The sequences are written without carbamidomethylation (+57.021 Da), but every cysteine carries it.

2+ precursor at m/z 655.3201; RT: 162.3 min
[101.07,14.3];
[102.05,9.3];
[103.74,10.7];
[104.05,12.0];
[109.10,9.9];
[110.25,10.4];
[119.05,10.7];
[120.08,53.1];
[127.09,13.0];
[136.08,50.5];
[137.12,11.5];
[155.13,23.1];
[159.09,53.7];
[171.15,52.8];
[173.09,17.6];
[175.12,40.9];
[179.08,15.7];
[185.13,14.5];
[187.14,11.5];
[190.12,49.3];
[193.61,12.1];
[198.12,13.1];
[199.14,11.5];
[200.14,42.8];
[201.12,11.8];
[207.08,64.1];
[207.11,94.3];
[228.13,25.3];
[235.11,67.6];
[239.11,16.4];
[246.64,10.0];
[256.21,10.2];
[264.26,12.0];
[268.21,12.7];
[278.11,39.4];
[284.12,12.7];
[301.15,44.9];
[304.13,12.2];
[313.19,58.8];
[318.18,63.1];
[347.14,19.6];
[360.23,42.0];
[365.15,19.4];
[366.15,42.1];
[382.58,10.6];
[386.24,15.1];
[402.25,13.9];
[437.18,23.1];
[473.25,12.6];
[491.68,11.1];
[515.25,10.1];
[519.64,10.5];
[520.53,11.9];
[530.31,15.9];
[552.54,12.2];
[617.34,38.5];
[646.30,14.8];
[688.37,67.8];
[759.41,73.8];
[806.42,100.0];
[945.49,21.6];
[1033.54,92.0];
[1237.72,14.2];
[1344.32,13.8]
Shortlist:
#1 [Carbamyl]-YASWAASQINR (near certain)
Chemical formula: C57H84N18O18
Monoisotopic mass: 1308.6211 Da
Backbone bonds with an ion: 9 of 10
Neutral mass: 1308.626 Da
Order not shown by the fragments: I9-N10
Interpreted peaks: 759.41 y7 | 688.37 y6 | 207.08 b1 | 159.09 imm. W | 136.08 imm. Y | 175.12 y1 | 278.11 b2 | 617.34 y5 | 945.49 y8 | 347.14 b3-H2O | 365.15 b3 | 530.31 y4 | 179.08 a1 | 101.07 imm. Q | 402.25 y3 | 473.25 y8²⁺

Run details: Source species: Homo sapiens. The sample: material: cells; strain: 143B.TK- and its rho0 derivative (mixed); method: SILAC labelling, Q Exactive; silac mix: rho0 cells versus parental 143B.TK- cells. Digestion: trypsin. Fragmentation technique: HCD.